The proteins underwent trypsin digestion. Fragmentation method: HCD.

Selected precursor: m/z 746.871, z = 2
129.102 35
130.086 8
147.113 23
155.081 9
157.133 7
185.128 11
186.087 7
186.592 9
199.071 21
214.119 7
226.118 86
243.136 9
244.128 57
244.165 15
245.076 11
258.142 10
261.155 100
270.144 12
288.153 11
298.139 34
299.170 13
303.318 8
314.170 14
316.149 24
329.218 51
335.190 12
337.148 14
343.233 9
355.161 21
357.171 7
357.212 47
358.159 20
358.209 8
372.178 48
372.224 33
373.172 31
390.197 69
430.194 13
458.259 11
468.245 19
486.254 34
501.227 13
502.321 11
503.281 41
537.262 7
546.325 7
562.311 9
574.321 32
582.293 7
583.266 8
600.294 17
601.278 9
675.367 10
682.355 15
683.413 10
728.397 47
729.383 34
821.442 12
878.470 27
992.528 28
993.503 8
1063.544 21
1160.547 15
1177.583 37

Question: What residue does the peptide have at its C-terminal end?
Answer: It is lysine (K).

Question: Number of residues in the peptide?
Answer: Number of residues: 14.

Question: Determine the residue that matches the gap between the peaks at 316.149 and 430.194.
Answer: The spacing of 114.045 matches asparagine (N), whose residue mass is 114.043.

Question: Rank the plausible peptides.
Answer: [Acetyl]-SSVNANGGYTKPQK 99%

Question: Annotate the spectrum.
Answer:
- 147.113: y1 +K
- 372.224: y3 +PQ
- 821.442: y7
- 878.470: y8 +G
- 992.528: y9 +N
- 1063.544: y10 +A
- 1177.583: y11 +N
- 682.355: y13²⁺ +SV
- 316.149: b3 +[Acetyl]-SSV
- 430.194: b4 +N
- 501.227: b5 +A
- 129.102: y1-H2O
- 130.086: y1-NH3
- 258.142: y2-NH3
- 1160.547: y11-NH3
- 199.071: b2-H2O
- 298.139: b3-H2O
- 601.278: b12-NH3²⁺
- 288.153: a3

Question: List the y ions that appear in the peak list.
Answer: y1, y3, y7, y8, y9, y10, y11 and y13.

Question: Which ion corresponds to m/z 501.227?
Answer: The signal at m/z 501.227 is annotated b5: the first 5 residues (SSVNA), charge 1+.

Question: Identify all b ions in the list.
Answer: b3, b4 and b5.